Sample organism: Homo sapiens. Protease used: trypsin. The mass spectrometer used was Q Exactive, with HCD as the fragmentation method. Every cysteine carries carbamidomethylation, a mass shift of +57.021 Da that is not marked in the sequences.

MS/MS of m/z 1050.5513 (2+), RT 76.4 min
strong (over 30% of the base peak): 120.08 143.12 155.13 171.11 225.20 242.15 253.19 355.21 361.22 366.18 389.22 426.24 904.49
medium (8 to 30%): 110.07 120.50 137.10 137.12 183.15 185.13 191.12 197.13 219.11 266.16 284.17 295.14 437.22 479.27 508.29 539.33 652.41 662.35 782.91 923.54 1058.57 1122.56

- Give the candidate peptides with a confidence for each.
  AVAFFLESIAM[Oxidation]HDIIAAEK[Label:13C(6)15N(2)]
Reliability: confident, 99%

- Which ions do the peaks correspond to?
  110.07 (imm(H)), 120.08 (imm(F)), 137.12 (y_1-H2O), 143.12 (a_2), 155.13 (y_1), 171.11 (b_2), 185.13 (internal IA), 191.12 (internal AF-CO), 219.11 (internal AF), 242.15 (b_3), 266.16 (y_2-H2O), 284.17 (y_2), 295.14 (internal FF), 355.21 (y_3), 361.22 (a_4), 366.18 (internal AFF), 389.22 (b_4), 426.24 (y_4), 479.27 (internal AFFL), 539.33 (y_5), 652.41 (y_6), 782.91 (y_14++), 904.49 (y_8), 1058.57 (y_10-CH4SO), 1122.56 (y_10)